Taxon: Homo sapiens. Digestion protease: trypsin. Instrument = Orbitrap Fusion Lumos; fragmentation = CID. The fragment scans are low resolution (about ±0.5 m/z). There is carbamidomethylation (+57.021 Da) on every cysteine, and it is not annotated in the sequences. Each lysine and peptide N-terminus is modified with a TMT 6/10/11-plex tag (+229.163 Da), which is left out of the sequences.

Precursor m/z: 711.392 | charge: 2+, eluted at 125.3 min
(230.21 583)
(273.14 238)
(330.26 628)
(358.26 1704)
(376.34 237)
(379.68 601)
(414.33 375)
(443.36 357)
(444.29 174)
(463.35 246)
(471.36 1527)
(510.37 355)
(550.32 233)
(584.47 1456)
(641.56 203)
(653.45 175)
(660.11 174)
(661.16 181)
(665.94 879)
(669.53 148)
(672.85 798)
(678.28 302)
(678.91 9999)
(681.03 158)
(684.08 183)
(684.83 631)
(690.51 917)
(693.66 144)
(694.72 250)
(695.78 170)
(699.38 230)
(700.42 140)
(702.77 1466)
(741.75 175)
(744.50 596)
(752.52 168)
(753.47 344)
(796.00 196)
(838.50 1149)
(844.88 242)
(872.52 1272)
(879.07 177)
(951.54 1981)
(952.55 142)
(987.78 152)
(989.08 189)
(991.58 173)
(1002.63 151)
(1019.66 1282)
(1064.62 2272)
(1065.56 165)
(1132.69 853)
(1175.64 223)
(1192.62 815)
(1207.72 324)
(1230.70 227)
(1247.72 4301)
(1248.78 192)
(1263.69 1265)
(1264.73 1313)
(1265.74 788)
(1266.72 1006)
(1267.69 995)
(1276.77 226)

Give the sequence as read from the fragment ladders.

Precursor m/z 711.392, charge 2+, neutral mass 1420.769 Da.

y ladder from the C-terminus, baseline water + proton = 19.018:
y? 550.32: +531.30 = a gap (residues unknown)
y? 678.28: +127.96 = Q
y? 838.50: +160.22 = C(+57.02)
y? 951.54: +113.04 = L/I
y? 1064.62: +113.08 = L/I
From the last y ion to the whole peptide (MH+): 357.16 = Q with the terminal +229.16

b ions in order from the N-terminus, measured from a proton (1.007):
b1 358.26: +357.25 = Q with the terminal +229.16
b2 471.36: +113.10 = L/I
b3 584.47: +113.11 = L/I
b4 744.50: +160.03 = C(+57.02)
b5 872.52: +128.02 = Q
b6 1019.66: +147.14 = F
b7 1132.69: +113.03 = L/I
b8 1247.72: +115.03 = D
Remainder from the last b ion to MH+ minus water: 156.05 = R

Match = QILCQFIDR, mass (calc.) = 1420.770 Da. Note that the steps do not separate L from I.

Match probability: 99%
Annotation:
- y4, 550.32
- y5, 678.28
- y6, 838.50
- y7, 951.54
- y8, 1064.62
- b1, 358.26
- b2, 471.36
- b3, 584.47
- b4, 744.50
- b5, 872.52
- b6, 1019.66
- b7, 1132.69
- b8, 1247.72
- y2-NH3, 273.14
- b8-NH3, 1230.70
- a1, 330.26
- a2, 443.36
- precursor-H2O 2+, 702.77
- y7 13C, 952.55
- y8 13C, 1065.56
- b8 13C, 1248.78